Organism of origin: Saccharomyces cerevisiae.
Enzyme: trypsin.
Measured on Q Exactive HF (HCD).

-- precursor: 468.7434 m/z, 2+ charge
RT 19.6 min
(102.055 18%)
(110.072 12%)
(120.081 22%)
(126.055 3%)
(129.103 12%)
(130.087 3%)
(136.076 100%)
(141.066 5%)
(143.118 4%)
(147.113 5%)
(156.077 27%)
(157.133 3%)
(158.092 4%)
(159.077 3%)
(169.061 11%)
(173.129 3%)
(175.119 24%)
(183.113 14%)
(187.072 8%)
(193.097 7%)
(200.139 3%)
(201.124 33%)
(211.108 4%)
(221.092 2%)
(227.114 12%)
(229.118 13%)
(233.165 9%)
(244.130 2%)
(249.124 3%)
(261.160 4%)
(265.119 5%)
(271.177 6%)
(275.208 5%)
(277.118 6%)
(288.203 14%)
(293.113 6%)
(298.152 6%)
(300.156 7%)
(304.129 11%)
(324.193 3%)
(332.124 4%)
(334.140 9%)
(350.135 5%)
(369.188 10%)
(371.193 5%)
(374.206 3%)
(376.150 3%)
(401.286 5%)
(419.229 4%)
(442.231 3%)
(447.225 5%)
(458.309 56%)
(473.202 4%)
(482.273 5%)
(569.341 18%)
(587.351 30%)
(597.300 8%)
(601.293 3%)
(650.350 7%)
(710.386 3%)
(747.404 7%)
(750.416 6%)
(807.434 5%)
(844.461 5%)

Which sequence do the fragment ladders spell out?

The precursor ion at m/z 468.7434 carries charge 2+, so its neutral mass is 935.472 Da.

Here is the y series, read from the C-terminus and starting from water plus a proton (19.018):
y1 175.119: +156.101 = R
y2 288.203: +113.084 = L/I
y3 401.286: +113.083 = L/I
y4 458.309: +57.023 = G
y5 587.351: +129.042 = E
y6 750.416: +163.065 = Y
y7 807.434: +57.018 = G
Subtracting the last y ion from MH+: 129.05 = E

b-ion ladder, read starting at the N-terminus, from a single proton (1.007):
b? 187.072: +186.065 = a gap consistent with W, or A + D, or E + G
b? 350.135: +163.063 = Y

Spectrum assigned to EGYEGLLR (calc. 935.471 Da). The steps do not tell L from I, so the letters chosen there are not shown by the ladders.

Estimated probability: 99%
Fragment assignments:
136.076	imm(Y)
458.309	y4
587.351	y5
175.119	y1
102.055	a1
569.341	y5-H2O
288.203	y2
169.061	b2-H2O
187.072	b2
300.156	int. EGL
193.097	int. GY-CO
750.416	y6
271.177	y2-NH3
293.113	int. YE
807.434	y7
350.135	b3
401.286	y3
265.119	int. YE-CO
332.124	b3-H2O
158.092	y1-NH3
159.077	a2
221.092	int. GY